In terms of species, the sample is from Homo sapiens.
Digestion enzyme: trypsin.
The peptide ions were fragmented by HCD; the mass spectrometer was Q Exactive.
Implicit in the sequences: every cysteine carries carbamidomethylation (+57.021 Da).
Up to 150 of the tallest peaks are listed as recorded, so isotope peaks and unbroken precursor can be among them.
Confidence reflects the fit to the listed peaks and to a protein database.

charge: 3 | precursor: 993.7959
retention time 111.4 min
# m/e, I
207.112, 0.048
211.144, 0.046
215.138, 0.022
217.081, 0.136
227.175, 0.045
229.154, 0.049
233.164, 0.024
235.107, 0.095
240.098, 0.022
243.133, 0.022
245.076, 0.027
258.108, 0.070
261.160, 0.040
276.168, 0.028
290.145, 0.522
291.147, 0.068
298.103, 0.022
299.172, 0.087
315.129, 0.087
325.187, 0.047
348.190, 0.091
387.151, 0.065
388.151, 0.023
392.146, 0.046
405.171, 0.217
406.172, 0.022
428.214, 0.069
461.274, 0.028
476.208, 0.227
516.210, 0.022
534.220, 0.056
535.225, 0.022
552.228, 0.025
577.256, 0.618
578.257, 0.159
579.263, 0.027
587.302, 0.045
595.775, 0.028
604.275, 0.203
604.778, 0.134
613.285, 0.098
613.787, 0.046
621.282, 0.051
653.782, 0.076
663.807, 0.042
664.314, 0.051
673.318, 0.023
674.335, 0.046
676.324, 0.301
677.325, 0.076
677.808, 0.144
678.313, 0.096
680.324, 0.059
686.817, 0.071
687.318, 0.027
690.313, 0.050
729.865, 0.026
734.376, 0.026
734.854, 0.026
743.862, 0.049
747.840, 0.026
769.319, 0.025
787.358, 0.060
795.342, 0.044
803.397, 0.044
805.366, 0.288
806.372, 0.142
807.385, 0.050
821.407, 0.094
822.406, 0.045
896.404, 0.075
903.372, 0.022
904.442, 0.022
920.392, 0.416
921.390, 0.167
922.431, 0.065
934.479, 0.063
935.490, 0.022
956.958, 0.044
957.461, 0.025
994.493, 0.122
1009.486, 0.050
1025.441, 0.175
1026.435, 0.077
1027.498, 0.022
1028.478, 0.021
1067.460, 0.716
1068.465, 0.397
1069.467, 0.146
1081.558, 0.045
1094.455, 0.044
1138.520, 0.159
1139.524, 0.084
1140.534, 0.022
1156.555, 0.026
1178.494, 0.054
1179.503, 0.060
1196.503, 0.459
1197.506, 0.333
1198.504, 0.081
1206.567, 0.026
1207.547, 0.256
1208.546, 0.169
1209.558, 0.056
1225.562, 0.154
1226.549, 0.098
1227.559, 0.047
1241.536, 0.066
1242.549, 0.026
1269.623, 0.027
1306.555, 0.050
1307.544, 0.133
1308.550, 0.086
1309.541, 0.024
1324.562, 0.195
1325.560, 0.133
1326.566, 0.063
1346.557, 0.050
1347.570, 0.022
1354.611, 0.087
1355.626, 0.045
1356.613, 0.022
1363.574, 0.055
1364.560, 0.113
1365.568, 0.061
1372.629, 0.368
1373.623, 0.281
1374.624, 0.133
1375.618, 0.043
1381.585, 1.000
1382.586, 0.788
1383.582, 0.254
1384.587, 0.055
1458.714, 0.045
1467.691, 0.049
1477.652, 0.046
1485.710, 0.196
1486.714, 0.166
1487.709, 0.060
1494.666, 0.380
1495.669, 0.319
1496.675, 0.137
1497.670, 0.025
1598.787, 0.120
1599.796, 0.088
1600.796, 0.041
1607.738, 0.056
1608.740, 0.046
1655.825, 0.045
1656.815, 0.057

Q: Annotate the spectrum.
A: 1381.585 (y12) | 1382.586 (y12 isotope) | 1067.460 (y9) | 577.256 (y5) | 290.145 (y2) | 1196.503 (y10) | 920.392 (y8) | 1068.465 (y9 isotope) | 1494.666 (y13) | 1372.629 (b12) | 1197.506 (y10 isotope) | 1495.669 (y13 isotope) | 676.324 (y6) | 805.366 (y7) | 1373.623 (b12 isotope) | 1207.547 (b11-H2O) | 1383.582 (y12 2nd isotope) | 476.208 (y4) | 405.171 (y3) | 604.275 (b11-H2O++) | 1485.710 (b13) | 1324.562 (y11) | 1025.441 (b9) | 1208.546 (b11-H2O isotope) | 921.390 (y8 isotope) | 1486.714 (b13 isotope) | 578.257 (y5 isotope) | 1138.520 (b10) | 1225.562 (b11) | 1069.467 (y9 2nd isotope) | 677.808 (b12-H2O++) | 806.372 (y7 isotope) | 1496.675 (y13 2nd isotope) | 217.081 (b2) | 604.778 (b11-H2O++ isotope) | 1307.544 (y11-NH3) | 1325.560 (y11 isotope) | 1374.624 (b12 2nd isotope) | 1598.787 (b14) | 1364.560 (y12-NH3) | 613.285 (b11++) | 678.313 (b12-H2O++ isotope) | 235.107 (int. SF) | 348.190 (int. ISF) | 1599.796 (b14 isotope) | 1354.611 (b12-H2O) | 299.172 (int. LGQ) | 315.129 (int. GQE) | 1308.550 (y11-NH3 isotope) | 1139.524 (b10 isotope) | 1198.504 (y10 2nd isotope) | 653.782 (y11-H2O++) | 677.325 (y6 isotope) | 896.404 (b8) | 686.817 (b12++) | 258.108 (int. QE) | 428.214 (int. LGQE) | 291.147 (y2 isotope) | 387.151 (b4-H2O) | 1326.566 (y11 2nd isotope) | 1365.568 (y12-NH3 isotope) | 1179.503 (y10-H2O isotope) | 1487.709 (b13 2nd isotope) | 787.358 (y7-H2O) | 680.324 (b6) | 1656.815 (b15 isotope) | 1607.738 (y14) | 1209.558 (b11-H2O 2nd isotope) | 534.220 (b5-H2O) | 1384.587 (y12 3rd isotope) | 1363.574 (y12-H2O) | 1178.494 (y10-H2O) | 1306.555 (y11-H2O) | 1467.691 (b13-H2O) | 207.112 (int. SF-CO) | 392.146 (int. EFD) | 613.787 (b11++ isotope) | 1477.652 (y13-NH3) | 1608.740 (y14 isotope) | 1655.825 (b15) | 227.175 (int. IL) | 795.342 (b7) | 956.958 (b17++) | 1375.618 (b12 3rd isotope) | 1600.796 (b14 2nd isotope) | 261.160 (int. FI) | 276.168 (int. FK) | 461.274 (int. ISFI) | 579.263 (y5 2nd isotope) | 687.318 (b12++ isotope) | 245.076 (int. DE) | 747.840 (y13++) | 552.228 (b5) | 957.461 (b17++ isotope) | 1497.670 (y13 3rd isotope) | 233.164 (int. FI-CO) | 388.151 (b4-H2O isotope) | 243.133 (int. EI) | 215.138 (int. EI-CO) | 406.172 (y3 isotope) | 535.225 (b5-H2O isotope) | 240.098 (int. QE-H2O) | 1140.534 (b10 2nd isotope) | 903.372 (y8-NH3)

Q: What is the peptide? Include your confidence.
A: SESTFKN(deam)TEISFILGQEFDEVTADDR
Match confidence: 0.99
Close rivals: none close

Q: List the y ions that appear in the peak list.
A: y2, y3, y4, y5, y6, y7, y8, y9, y10, y11, y12, y13 and y14.

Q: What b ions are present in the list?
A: b2, b5, b6, b7, b8, b9, b10, b11, b12, b13, b14, b15 and b17.

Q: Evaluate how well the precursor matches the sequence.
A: The error is -0.3 ppm, given a calculated m/z of 993.7962.